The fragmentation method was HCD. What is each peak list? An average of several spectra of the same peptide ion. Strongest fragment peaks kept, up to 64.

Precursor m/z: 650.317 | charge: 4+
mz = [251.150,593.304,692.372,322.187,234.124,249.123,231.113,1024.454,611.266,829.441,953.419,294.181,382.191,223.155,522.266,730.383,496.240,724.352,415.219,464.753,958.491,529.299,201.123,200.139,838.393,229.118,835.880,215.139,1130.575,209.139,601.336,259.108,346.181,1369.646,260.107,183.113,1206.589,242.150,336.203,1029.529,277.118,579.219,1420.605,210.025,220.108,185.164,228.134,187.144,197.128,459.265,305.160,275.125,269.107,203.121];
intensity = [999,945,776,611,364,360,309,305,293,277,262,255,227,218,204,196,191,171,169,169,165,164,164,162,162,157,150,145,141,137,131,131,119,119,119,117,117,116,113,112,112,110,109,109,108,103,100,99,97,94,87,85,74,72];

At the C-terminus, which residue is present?
The residue is arginine (R).

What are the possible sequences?
LHMQQAVFHHYYDVHVAAEFR
Match probability: 99%
Other contenders: n/a

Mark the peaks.
a2: 223.155
int VAA: 242.150
int EF-CO: 249.123
b2: 251.150
int EF-H2O: 259.108
int MQ: 260.107
int HM: 269.107
int HH: 275.125
int EF: 277.118
y2-NH3: 305.160
y2: 322.187
int VHV: 336.203
b3: 382.191
y7++: 415.219
y8++: 464.753
y4: 522.266
int HYYD: 579.219
y5: 593.304
y6: 692.372
b13++: 835.880
y10: 1206.589
y11: 1369.646

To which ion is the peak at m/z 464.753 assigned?
m/z 464.753 is identified as y8++, representing the last 8 residues (VHVAAEFR), charge 2+.